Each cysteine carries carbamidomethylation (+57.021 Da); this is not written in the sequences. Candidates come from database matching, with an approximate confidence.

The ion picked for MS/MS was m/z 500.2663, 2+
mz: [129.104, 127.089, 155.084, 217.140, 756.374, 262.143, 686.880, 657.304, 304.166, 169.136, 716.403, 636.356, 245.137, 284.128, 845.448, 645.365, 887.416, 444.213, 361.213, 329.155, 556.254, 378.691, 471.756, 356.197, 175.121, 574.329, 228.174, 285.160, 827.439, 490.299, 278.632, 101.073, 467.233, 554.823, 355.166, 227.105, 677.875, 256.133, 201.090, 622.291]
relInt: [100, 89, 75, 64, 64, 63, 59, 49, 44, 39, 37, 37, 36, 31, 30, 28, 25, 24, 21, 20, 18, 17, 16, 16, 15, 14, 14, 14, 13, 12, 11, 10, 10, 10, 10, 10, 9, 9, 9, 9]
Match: GPQ[Deamidated]AANVVKD (99%)
Modifications: deamidation on Q3; Elemental formula: C42H70N12O16; Calculated monoisotopic mass: 998.5033 Da; Precursor error: +14.8 ppm; Share of listed intensity explained: 40%; Bond coverage: 7 of 9; Order taken from the database: N6-V7, K9-D10
Explained peaks:
mz,ion
127.089,a2
155.084,b2
262.143,y2
716.403,y7
284.128,b3
845.448,y8
645.365,y6
361.213,y3
471.756,y9 2+
356.197,AANV internal
574.329,y5
285.160,ANV internal
827.439,y8-H2O
355.166,b4
256.133,a3
622.291,b7-NH3

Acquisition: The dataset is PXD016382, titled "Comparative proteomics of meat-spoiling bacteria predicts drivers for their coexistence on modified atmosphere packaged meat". Sample details: material: bacterial cells; medium: meat simulation medium; time: exponential growth phase. Digestion enzyme: trypsin. Run on Q Exactive HF-X, fragmented with HCD.